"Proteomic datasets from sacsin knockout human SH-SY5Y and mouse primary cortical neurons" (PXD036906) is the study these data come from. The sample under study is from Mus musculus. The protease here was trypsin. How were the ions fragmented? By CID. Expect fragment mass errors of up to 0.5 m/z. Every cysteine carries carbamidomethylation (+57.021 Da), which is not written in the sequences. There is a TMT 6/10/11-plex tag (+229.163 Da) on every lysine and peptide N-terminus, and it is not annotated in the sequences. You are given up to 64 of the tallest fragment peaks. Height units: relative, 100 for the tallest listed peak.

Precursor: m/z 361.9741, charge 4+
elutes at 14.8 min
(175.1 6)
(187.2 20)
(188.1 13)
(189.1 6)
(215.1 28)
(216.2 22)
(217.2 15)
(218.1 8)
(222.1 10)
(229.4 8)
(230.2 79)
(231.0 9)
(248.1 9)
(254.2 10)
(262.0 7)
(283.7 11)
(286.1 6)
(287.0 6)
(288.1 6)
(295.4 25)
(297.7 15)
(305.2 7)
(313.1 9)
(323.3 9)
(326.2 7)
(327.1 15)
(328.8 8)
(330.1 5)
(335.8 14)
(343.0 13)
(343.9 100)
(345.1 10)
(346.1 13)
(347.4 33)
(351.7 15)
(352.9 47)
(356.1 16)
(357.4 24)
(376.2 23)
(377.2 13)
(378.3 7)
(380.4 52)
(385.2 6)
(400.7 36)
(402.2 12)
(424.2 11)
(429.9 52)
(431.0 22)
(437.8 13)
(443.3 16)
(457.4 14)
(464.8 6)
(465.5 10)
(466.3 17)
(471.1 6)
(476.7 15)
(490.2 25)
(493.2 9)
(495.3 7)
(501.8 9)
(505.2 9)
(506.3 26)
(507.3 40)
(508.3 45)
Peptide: GRQDNIRK
Certainty: 99%
PTMs: only the fixed ones; Molecular formula: C55[13C]8H111N19[15N]2O17; Precursor error: -0.2 ppm; Species: Mus musculus; Measured neutral mass: 1443.867 Da; Order taken from the database: G1-R2
Annotation: 343.9 = b4(2+); 376.2 = y1; 380.4 = y4(2+); 400.7 = b5(2+); 437.8 = y5(2+); 443.3 = b2; 457.4 = b6(2+); 501.8 = y6(2+)